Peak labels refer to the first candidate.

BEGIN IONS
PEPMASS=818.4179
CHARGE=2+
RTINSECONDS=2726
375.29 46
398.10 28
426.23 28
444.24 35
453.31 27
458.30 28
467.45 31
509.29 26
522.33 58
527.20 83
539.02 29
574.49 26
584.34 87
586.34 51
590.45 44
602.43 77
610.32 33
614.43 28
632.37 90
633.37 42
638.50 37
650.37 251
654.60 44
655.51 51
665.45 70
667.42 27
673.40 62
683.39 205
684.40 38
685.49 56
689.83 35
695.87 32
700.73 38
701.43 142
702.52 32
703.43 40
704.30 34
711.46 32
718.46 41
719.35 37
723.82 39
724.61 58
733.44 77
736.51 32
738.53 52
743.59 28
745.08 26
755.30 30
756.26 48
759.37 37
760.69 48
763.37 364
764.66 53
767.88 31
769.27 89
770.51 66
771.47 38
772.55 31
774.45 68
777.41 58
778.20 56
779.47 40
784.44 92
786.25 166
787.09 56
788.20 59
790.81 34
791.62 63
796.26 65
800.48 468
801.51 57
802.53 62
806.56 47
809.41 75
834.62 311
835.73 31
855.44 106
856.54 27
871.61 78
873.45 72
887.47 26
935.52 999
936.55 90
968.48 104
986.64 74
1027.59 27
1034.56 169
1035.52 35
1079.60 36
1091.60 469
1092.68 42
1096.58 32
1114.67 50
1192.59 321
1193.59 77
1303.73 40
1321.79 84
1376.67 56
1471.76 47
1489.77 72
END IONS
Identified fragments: y3 375.29 | y4 522.33 | y5-H2O 632.37 | y5 650.37 | a8 673.40 | b8-H2O 683.39 | b8-H2O 13C 684.40 | b8 701.43 | b8 13C 702.52 | y6 763.37 | y15 2+ 769.27 | a9 774.45 | b9-H2O 784.44 | b9 802.53 | y7 834.62 | y7 13C 835.73 | b10-H2O 855.44 | b10-H2O 13C 856.54 | b10 873.45 | y8 935.52 | y8 13C 936.55 | b11-H2O 968.48 | b11 986.64 | b12-H2O 1096.58 | b12 1114.67 | y12-H2O 1303.73 | y12 1321.79 | b14 1376.67 | b15-H2O 1471.76 | b15 1489.77
Best candidate: VAGSDTGITALQM(ox)DIK [very high]
Molecular formula: C68H118N18O26S | Calculated monoisotopic mass: 1634.8185 Da | Share of listed intensity explained: 46% | Backbone bonds with an ion: 10 of 15 | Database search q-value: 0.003 | Residues whose order the peaks leave open: A2-S4, D5-I8

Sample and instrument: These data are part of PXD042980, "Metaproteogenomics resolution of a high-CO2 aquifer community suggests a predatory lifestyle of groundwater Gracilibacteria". Digestion enzyme: trypsin. The measurements used LTQ Orbitrap Elite as the mass spectrometer and CID for fragmentation. Fragment masses are of low resolution, good to about 0.5 m/z.